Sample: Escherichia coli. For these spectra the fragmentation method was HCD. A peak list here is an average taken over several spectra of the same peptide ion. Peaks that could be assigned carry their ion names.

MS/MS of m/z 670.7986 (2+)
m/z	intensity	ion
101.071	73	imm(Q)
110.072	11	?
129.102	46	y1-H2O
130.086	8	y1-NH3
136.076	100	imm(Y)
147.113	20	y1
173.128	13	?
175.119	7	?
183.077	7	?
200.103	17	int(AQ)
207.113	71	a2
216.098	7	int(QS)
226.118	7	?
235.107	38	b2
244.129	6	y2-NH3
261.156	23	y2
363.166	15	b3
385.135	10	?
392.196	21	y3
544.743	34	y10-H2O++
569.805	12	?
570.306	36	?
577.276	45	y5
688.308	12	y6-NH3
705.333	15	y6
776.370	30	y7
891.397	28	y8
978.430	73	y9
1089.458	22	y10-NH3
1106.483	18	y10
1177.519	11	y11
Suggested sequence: YAQSDAQGQMNK
Est. probability: 99%
Alternative assignments: none
PTMs: none
Formula: C54H85N17O21S
Explained intensity: 88%
Cleavages seen: 10 of 11
Order not fixed by the main ion series: G8-Q9